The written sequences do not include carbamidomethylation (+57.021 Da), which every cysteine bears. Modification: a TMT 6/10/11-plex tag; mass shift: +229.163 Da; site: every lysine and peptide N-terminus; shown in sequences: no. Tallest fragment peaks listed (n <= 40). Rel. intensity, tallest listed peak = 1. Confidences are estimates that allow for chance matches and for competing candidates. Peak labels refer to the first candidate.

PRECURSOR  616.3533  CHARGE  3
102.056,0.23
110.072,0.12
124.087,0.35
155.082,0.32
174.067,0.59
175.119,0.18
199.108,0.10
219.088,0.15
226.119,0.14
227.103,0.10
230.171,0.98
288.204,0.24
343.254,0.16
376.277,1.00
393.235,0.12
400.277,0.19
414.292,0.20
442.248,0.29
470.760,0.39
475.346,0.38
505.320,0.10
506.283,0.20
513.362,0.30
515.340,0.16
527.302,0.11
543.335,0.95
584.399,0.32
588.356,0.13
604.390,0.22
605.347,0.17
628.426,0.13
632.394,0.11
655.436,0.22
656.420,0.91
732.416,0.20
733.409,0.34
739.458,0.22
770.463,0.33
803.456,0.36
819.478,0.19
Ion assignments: 102.056 Imm-E | 226.119 internal PGA | 230.171 tag ion | 343.254 b1 | 376.277 y1 | 414.292 b2 | 475.346 y2 | 515.340 a3 | 543.335 b3 | 604.390 y3 | 628.426 a4 | 656.420 b4 | 739.458 b5-CH4SO | 803.456 b5 | 819.478 y6
Likeliest peptide: IAELM[Oxidation]PGASGAEVK
Confidence: 0.99
Mods: oxidation on M5
Mass error: +5.7 ppm
Cleavages seen: 9 of 13
Protein match: 26S proteasome regulatory subunit 8 (Psmc5, P62196)
Residues: 347-360
Species: Mus musculus

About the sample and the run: Origin (species): Mus musculus. Sample details: material: skeletal muscle. The protease here was trypsin. Analysis was carried out on Q Exactive HF.